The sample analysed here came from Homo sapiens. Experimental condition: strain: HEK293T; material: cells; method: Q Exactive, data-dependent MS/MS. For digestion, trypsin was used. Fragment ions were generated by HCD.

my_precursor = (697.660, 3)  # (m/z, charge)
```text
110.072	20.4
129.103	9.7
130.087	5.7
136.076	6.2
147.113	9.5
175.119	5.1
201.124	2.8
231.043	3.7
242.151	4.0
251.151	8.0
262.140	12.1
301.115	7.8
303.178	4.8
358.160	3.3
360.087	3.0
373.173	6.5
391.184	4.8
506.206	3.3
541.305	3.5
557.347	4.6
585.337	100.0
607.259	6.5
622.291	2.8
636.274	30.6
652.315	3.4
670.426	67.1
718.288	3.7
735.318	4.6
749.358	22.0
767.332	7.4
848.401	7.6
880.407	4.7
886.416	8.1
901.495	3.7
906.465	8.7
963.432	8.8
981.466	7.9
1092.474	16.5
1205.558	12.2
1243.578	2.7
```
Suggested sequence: YSRNDLHLEDIQTDEDK
Confidence: very strong
Molecular formula: C87H135N25O35; Matched intensity: 48%; Bond coverage: 12 of 16; Observed mass: 2089.958 Da; Order taken from the database: Y1-D5
Fragment assignments:
636.274  b5+
749.358  b6+
110.072  H immonium
1092.474  y9+
1205.558  y10+
262.140  y2+
129.103  y1-H2O+
147.113  y1+
963.432  y8+
886.416  b7+
251.151  int LH
848.401  y7+
607.259  y5+
373.173  y3-H2O+
136.076  Y immonium
130.087  y1-NH3+
391.184  y3+
735.318  y6+
242.151  int IQ
718.288  y6-NH3+
506.206  y4+
358.160  int LED
622.291  b10++
1243.578  b10+